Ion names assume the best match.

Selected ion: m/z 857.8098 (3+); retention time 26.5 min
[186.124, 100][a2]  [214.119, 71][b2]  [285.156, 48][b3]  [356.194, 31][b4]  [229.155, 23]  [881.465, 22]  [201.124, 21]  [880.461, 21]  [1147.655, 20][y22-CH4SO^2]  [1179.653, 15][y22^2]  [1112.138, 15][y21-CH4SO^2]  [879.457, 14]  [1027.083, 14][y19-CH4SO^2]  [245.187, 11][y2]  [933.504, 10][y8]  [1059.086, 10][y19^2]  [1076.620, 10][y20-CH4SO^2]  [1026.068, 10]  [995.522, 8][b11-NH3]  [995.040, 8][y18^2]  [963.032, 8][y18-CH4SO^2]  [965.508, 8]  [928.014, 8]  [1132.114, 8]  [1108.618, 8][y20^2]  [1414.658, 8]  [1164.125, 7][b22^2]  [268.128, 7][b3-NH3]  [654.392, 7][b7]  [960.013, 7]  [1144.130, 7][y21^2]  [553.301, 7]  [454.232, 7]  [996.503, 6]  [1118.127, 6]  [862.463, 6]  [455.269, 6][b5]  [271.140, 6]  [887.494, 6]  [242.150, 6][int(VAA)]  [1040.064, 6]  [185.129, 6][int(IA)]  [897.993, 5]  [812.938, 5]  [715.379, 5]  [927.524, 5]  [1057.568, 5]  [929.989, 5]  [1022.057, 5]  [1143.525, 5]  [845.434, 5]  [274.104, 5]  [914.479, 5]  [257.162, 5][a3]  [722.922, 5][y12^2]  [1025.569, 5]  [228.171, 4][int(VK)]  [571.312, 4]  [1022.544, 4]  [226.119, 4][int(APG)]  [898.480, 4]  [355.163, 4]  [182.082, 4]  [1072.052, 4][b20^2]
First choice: NVAAVKAPGFGDRRKAM(ox)LEDIAIL [very likely]
Molecular formula: C113H191N33O33S
Monoisotopic mass: 2570.4003 Da
Explained intensity: 62%
Cleavages seen: 10 of 23
Neutral mass: 2570.408 Da

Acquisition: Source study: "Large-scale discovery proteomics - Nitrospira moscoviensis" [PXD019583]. The origin of the sample is Nitrospira moscoviensis. Sample details: strain: M-1; genome: NZ_CP011801.1; material: cells; medium: NOB mineral salts medium with nitrite; setting: membrane bioreactor, steady state; extract: membrane protein fraction (DDM solubilised). Digested with chymotrypsin. Mass spectrometer used: Q Exactive.